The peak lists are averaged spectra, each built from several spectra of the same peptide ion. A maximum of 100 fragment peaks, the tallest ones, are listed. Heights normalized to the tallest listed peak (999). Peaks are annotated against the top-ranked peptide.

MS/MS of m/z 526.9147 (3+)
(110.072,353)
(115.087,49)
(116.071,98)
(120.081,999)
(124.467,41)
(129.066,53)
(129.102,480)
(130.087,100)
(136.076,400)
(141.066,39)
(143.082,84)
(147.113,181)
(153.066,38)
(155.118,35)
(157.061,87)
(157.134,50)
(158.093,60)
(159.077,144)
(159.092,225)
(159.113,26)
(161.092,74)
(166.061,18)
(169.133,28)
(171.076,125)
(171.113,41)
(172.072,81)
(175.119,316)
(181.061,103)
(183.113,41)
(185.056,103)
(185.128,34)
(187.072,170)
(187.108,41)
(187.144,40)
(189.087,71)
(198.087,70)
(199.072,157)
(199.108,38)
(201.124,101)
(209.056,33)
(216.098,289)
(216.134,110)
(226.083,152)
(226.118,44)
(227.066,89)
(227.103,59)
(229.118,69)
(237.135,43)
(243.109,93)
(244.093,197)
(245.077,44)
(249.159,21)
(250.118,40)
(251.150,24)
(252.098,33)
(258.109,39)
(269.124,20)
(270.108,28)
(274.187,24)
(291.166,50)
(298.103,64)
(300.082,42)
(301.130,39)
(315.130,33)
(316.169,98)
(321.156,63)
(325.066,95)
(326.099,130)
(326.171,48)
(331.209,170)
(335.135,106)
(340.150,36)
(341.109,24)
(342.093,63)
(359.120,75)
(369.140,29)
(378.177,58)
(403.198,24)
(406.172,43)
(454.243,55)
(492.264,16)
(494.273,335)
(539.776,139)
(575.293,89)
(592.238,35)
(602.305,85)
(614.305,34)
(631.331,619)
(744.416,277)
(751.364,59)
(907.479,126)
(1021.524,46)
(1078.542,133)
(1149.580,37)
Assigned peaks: y1 175.119, y2 274.187, y3 331.209, y4 494.273, y5 631.331, y5²⁺ 316.169, y6 744.416, y7 907.479, y7²⁺ 454.243, y8 1021.524, y9 1078.542, y9²⁺ 539.776, y10 1149.580, y10²⁺ 575.293, b2 244.093, b3 359.120, y1-NH3 158.093, y5-NH3 614.305, y11-NH3²⁺ 602.305, b2-H2O 226.083, b2-NH3 227.066, b3-H2O 341.109, b3-NH3 342.093, a2 216.098, internal-AA-CO 115.087, internal-AG 129.066, internal-AA 143.082, internal-DA-CO 159.077, internal-GN 172.072, internal-DA 187.072, internal-AGN 243.109, internal-ED 245.077, internal-IH 251.150, internal-DAA 258.109, internal-HY 301.130, internal-DAAG 315.130, internal-GNY 335.135, internal-AGNY 406.172, immonium H 110.072, immonium Y 136.076
Proposed sequence: NEDAAGNYIHYGVR
Match confidence: high, 99%
Mods: none
Elemental formula: C68H99N21O23
Explained intensity: 53%
Bonds covered: 12 of 13
Source protein: Transketolase 1 (tktA, P27302)
Location: 397-410

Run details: The biological source of the sample is Escherichia coli. Fragmentation type: HCD.